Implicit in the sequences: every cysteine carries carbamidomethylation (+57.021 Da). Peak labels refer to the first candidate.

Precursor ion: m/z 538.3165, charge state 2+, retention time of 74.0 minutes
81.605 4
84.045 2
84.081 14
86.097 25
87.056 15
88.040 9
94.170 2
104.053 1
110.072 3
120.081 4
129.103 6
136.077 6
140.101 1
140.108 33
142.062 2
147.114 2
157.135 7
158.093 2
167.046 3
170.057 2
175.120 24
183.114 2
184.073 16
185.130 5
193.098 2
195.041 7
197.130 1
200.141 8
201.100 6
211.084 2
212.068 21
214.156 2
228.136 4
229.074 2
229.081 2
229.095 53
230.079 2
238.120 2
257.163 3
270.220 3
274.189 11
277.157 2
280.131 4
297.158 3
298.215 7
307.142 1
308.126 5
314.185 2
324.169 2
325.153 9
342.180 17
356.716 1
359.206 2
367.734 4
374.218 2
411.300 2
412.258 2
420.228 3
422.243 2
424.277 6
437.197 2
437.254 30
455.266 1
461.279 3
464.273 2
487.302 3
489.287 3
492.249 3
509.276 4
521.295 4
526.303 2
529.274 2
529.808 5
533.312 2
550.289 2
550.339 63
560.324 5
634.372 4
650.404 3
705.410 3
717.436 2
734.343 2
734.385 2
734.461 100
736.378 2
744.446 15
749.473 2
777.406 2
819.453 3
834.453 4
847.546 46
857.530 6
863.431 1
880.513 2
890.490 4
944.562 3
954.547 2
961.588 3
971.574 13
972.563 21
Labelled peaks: 175.120 = y1 +R | 274.189 = y2 +V | 437.254 = y3 +Y | 550.339 = y4 +L | 734.461 = y5 +K[Propionyl] | 367.734 = y5++ | 847.546 = y6 +I | 424.277 = y6++ | 961.588 = y7 +N | 229.095 = b2 +NN | 342.180 = b3 +I | 526.303 = b4 +K[Propionyl] | 158.093 = y1-NH3 | 257.163 = y2-NH3 | 420.228 = y3-NH3 | 533.312 = y4-NH3 | 717.436 = y5-NH3 | 944.562 = y7-NH3 | 211.084 = b2-H2O | 212.068 = b2-NH3 | 324.169 = b3-H2O | 325.153 = b3-NH3 | 509.276 = b4-NH3 | 87.056 = a1 | 201.100 = a2 | 314.185 = a3 | 529.808 = precursor-NH3++ | 200.141 = int. NI-CO | 228.136 = int. NI | 270.220 = int. IK[Propionyl]-CO | 277.157 = int. LY | 298.215 = int. IK[Propionyl] | 411.300 = int. IK[Propionyl]L | 412.258 = int. NIK[Propionyl] | 461.279 = int. K[Propionyl]LY | 86.097 = immonium L/I | 136.077 = immonium Y
Candidate: NNIK[Propionyl]LYVR
Match probability: 90%
PTMs: propionylation on K4 | Calculated monoisotopic mass: 1074.6186 Da | Precursor error: -0.1 ppm | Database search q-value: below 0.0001 | Residues whose order the peaks leave open: none

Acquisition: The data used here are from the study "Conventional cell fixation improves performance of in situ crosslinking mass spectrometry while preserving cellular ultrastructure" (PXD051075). The study covers Escherichia coli and Homo sapiens. The sample: strain: A549; material: cells; treatment: no fixation; dose: 1 mM labeling reagent; time: 30 min labeling; medium: Ham's F-12K with 10% FBS. Peptides were produced with trypsin as the protease. Instrument: Orbitrap Eclipse, HCD.